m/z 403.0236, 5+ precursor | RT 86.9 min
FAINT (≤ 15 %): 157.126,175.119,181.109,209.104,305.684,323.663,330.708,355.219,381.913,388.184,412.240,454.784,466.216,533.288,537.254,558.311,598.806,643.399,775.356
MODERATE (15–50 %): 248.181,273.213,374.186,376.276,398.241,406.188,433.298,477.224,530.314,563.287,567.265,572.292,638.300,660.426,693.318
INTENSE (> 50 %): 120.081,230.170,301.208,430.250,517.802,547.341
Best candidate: [TMT6plex]-AEFTGRHDAHLNGK[TMT6plex]
Chance of being right: 99%
Modified residues: a TMT 6/10/11-plex tag on the N-terminus and a TMT 6/10/11-plex tag on K14
Calculated monoisotopic mass: 2010.0801 Da
Bonds covered: 7 of 13
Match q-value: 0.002
Protein: Apolipoprotein B-100 (APOB, P04114)
Taxon: Homo sapiens
Residues the ladder does not order: F3-D8, A9-H10
Identified fragments:
- immonium F, 120.08
- cleaved tag, 230.17
- b2, 430.25
- b1, 301.21
- y3, 547.34
- y2, 433.30
- y1, 376.28
- a1, 273.21
- y4, 660.43
- b8++, 572.29
- b8-H2O++, 563.29
- y3-NH3, 530.31
- b2-H2O, 412.24
- int(GRHD), 466.22
- y4-NH3, 643.40
- int(AH), 209.10
- int(AH-CO), 181.11
- b9-H2O++, 598.81

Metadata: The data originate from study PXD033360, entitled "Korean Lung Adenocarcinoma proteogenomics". The material is from Homo sapiens. The proteins were cleaved with trypsin. How were the spectra acquired? On Q Exactive, using HCD.